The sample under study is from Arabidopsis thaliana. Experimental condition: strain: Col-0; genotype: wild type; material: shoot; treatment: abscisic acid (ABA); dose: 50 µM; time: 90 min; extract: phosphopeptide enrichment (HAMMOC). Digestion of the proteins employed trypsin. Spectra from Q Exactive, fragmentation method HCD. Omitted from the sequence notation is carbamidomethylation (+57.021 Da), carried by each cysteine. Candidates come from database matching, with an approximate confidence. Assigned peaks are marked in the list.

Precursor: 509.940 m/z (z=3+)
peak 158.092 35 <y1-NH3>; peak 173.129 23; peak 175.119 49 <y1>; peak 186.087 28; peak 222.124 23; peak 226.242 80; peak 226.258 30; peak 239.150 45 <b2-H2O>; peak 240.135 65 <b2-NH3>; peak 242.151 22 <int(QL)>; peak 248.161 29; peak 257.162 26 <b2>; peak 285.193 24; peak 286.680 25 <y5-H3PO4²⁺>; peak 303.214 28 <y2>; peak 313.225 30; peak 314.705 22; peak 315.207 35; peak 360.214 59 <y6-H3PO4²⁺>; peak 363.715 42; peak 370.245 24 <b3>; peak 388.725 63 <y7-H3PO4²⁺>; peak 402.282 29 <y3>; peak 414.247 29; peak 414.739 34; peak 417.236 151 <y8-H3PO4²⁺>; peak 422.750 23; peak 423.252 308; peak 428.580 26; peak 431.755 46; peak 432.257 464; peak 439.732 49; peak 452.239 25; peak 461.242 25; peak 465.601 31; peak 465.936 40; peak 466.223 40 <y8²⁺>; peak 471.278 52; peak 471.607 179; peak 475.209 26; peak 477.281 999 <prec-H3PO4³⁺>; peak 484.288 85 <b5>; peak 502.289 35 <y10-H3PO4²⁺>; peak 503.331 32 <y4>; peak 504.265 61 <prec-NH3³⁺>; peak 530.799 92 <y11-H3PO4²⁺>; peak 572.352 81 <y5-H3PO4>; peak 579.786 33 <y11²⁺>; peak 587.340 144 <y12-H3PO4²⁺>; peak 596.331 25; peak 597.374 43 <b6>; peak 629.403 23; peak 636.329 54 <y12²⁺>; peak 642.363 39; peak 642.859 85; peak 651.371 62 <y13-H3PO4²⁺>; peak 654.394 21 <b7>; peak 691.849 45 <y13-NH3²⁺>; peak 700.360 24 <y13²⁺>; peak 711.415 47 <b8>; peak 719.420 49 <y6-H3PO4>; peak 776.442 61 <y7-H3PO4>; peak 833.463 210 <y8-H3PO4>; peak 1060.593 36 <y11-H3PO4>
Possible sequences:
  KQLGGIGGFS(ph)TVKR (prob. 0.98)
Cleavages seen: 11 of 13
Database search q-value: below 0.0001
Neutral mass: 1526.798 Da
Order taken from the database: F9-S10